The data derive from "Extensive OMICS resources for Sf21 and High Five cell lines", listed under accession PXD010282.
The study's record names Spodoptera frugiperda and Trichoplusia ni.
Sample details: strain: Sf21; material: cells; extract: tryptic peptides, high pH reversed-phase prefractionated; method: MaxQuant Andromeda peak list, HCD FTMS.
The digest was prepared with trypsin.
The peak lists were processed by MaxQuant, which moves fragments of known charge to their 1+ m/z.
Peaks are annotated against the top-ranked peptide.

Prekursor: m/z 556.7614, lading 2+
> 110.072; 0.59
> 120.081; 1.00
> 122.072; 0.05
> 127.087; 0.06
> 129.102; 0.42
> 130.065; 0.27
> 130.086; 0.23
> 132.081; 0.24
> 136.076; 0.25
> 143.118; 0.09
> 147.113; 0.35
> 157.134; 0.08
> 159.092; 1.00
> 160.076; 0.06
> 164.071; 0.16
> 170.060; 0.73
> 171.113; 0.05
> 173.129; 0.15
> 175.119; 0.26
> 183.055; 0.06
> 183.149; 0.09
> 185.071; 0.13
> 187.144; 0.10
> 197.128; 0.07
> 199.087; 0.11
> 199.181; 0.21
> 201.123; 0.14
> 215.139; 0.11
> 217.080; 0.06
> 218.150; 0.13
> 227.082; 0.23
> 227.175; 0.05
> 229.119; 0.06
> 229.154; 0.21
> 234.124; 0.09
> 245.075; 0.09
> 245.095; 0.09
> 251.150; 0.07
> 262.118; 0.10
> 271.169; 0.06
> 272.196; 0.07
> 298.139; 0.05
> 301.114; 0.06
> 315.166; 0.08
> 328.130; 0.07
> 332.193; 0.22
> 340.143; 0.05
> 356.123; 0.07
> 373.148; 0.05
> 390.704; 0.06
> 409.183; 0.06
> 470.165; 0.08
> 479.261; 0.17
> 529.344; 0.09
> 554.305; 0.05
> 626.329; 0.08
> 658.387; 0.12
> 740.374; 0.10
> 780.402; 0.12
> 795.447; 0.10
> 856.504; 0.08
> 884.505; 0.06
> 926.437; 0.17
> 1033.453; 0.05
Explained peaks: 147.113 y1 +K, 218.150 y2 +A, 332.193 y3 +N, 479.261 y4 +F, 626.329 y5 +F, 740.374 y6 +N, 926.437 y8 +GE, 373.148 b3 +WGE, 129.102 y1-H2O, 130.086 y1-NH3, 201.123 y2-NH3, 315.166 y3-NH3, 470.165 b4-NH3, 301.114 GEN internal, 120.081 Imm-F, 159.092 Imm-W
Peptide call: WGENFFNAK 99%
Modified residues: none; Mass error: -0.4 ppm; Share of listed intensity explained: 41%; Observed mass: 1111.508 Da; Termini: one end was not made by the enzyme